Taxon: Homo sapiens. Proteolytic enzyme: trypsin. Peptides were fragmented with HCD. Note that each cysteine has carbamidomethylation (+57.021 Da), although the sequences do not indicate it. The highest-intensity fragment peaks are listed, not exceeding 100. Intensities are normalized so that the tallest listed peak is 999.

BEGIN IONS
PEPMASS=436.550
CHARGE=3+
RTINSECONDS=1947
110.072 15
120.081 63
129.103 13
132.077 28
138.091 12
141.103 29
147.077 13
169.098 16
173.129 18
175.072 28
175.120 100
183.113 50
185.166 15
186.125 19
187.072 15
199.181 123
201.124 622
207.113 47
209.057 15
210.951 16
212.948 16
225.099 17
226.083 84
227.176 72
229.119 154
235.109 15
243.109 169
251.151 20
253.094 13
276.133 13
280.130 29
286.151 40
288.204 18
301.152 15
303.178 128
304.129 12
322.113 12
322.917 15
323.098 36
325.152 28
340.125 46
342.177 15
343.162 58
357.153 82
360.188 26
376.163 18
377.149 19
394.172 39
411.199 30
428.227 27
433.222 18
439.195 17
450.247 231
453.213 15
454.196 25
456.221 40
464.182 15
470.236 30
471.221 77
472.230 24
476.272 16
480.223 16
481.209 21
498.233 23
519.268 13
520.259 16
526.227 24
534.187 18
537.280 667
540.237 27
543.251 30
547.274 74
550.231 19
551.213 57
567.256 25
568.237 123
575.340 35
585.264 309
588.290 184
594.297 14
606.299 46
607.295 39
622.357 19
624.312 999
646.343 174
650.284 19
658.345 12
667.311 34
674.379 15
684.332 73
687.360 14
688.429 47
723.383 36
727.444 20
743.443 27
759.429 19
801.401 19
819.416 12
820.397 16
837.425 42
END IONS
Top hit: DLNQNVSSFQR
Confidence: 99%
Modifications: none; Elemental formula: C54H86N18O20; Theoretical neutral mass: 1306.6266 Da; Source protein: V-type proton ATPase 116 kDa subunit a 2 (ATP6V0A2, Q9Y487); Location: 39-49; Neutral mass: 1306.628 Da; Residues whose order the peaks leave open: D1-L2
Peak assignments: 120.081: immonium F | 147.077: int(SS-CO) | 175.072: int(SS) | 175.120: y1+ | 201.124: a2+ | 207.113: int(SF-CO) | 229.119: b2+ | 235.109: int(SF) | 243.109: int(NQ) | 276.133: int(FQ) | 286.151: y2-NH3+ | 301.152: int(NVS) | 303.178: y2+ | 325.152: b3-H2O+ | 342.177: int(QNV) | 343.162: b3+ | 357.153: int(NQN) | 433.222: y3-NH3+ | 450.247: y3+ | 453.213: b4-H2O+ | 454.196: b4-NH3+ | 456.221: int(NQNV) | 470.236: int(LNQN) | 471.221: b4+ | 519.268: y4-H2O+ | 537.280: y4+ | 567.256: b5-H2O+ | 568.237: b5-NH3+ | 585.264: b5+ | 588.290: y10-NH3++ | 606.299: y5-H2O+ | 624.312: y5+ | 667.311: b6-NH3+ | 684.332: b6+ | 723.383: y6+ | 819.416: y7-H2O+ | 820.397: y7-NH3+ | 837.425: y7+